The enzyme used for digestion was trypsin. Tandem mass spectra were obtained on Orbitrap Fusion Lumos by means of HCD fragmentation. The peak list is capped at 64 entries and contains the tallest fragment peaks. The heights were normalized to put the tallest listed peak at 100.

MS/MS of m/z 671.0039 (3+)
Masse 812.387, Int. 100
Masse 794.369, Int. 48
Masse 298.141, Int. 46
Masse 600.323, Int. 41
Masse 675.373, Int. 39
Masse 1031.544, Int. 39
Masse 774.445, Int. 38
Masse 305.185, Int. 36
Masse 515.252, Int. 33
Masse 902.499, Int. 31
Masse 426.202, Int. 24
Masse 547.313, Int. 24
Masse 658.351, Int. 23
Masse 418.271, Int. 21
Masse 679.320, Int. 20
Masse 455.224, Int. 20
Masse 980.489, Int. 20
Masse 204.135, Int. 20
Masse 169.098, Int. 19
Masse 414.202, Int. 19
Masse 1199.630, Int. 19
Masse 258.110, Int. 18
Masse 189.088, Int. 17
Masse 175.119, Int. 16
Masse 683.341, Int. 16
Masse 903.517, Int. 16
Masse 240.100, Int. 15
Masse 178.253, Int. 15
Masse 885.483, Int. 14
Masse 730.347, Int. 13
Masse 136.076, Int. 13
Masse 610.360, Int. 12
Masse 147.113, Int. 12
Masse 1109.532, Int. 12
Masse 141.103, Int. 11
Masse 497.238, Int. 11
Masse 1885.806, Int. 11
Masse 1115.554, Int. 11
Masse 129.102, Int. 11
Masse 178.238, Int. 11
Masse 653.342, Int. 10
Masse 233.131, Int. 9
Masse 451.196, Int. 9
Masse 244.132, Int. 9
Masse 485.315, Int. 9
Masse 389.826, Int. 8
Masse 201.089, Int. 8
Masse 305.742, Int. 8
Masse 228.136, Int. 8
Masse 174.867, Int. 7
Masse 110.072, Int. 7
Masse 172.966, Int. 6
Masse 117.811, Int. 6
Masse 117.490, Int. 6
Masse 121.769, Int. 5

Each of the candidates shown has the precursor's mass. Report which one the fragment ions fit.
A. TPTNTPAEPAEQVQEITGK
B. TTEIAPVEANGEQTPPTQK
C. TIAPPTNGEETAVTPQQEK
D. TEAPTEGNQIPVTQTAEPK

Answer A: TPTNTPAEPAEQVQEITGK. Ion matches (b and y): 16 for A, 1 for B, 1 for C and 1 for D.

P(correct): 99%
Annotated peaks:
- y1-H2O, 129.102
- int. PA-CO, 141.103
- y1, 147.113
- int. PA, 169.098
- int. AE, 201.089
- y2, 204.135
- int. QV, 228.136
- int. EQ-H2O, 240.100
- int. EQ, 258.110
- int. PAE, 298.141
- y3, 305.185
- b4, 414.202
- y4, 418.271
- int. PAEQ, 426.202
- b5-H2O, 497.238
- b5, 515.252
- y5, 547.313
- y11^2, 600.323
- y6-NH3, 658.351
- y6, 675.373
- b7, 683.341
- y7, 774.445
- b8-H2O, 794.369
- b8, 812.387
- y8-NH3, 885.483
- y8, 902.499
- b10, 980.489
- y9, 1031.544
- b11, 1109.532
- y11, 1199.630